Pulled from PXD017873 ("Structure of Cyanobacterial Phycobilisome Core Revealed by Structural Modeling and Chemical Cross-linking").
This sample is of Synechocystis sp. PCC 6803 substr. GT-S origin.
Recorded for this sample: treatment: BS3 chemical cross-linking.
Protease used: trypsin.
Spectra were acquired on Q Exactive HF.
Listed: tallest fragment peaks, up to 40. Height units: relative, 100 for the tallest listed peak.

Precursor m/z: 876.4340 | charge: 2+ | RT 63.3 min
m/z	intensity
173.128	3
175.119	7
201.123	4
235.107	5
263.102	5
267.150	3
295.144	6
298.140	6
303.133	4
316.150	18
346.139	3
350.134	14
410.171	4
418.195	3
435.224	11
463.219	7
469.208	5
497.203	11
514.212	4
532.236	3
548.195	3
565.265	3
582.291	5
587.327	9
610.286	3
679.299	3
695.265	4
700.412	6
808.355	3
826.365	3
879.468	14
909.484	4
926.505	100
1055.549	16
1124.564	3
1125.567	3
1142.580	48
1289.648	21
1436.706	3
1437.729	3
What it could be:
- ISDFFSEPEINNAIR (0.99)
Modified residues: none; Elemental formula: C78H118N20O26; Monoisotopic mass: 1750.8526 Da; Mass error: +0.5 ppm; Species: Synechocystis sp.; Residues the ladder does not order: I1-S2, P8-E9, N11-I14
Identified fragments:
173.128: a2
175.119: y1
201.123: b2
235.107: int FS
263.102: int DF
267.150: int FF-CO
295.144: int FF
298.140: b3-H2O
316.150: b3
350.134: int SDF
410.171: int DFF
435.224: a4
463.219: b4
497.203: int SDFF
582.291: a5
587.327: y5
610.286: b5
700.412: y6
808.355: b7-H2O
826.365: b7
909.484: y8-NH3
926.505: y8
1055.549: y9
1124.564: y10-H2O
1125.567: y10-H2O isotope
1142.580: y10
1289.648: y11
1436.706: y12